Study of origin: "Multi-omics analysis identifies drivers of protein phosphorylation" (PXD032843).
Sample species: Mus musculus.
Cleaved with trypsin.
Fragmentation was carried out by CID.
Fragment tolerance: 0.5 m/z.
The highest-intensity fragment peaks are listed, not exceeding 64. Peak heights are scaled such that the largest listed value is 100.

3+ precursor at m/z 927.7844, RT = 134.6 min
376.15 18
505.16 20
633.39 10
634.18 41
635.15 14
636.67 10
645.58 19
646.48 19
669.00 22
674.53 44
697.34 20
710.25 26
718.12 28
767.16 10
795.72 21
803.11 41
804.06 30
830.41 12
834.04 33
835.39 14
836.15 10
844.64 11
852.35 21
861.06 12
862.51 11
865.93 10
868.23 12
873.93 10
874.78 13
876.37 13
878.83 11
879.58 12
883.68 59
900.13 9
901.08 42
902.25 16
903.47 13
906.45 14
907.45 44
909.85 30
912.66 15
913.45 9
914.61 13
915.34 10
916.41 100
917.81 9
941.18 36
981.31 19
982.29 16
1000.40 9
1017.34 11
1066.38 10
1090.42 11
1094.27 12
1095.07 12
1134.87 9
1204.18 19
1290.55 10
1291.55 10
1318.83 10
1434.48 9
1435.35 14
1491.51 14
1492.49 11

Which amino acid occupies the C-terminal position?
Lysine, written K.

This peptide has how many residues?
21 residues.

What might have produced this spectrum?
[TMT6plex]-QMNMS[Phospho]PPPGNAGPVIM[Oxidation]SLEEK[TMT6plex]
Conf.: very strong, 99%

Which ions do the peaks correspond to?
y_1 376.15, y_2 505.16, y_3 634.18, y_6 981.31, y_9 1290.55, y_10^2 674.53, y_11^2 710.25, y_16^2 941.18, b_11 1434.48, b_11^2 718.12, b_12 1491.51, b_5-98 803.11, b_10-98^2 633.39, b_12-98^2 697.34, y_13^2 or b_14-98^2 795.72, b_15^2 or b_5 901.08, y_18^2 or b_19-98^2 1090.42, b_8-98 or y_7 1094.27, y_3 13C 635.15, y_9 13C 1291.55, b_12 13C 1492.49

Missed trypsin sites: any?
It has none.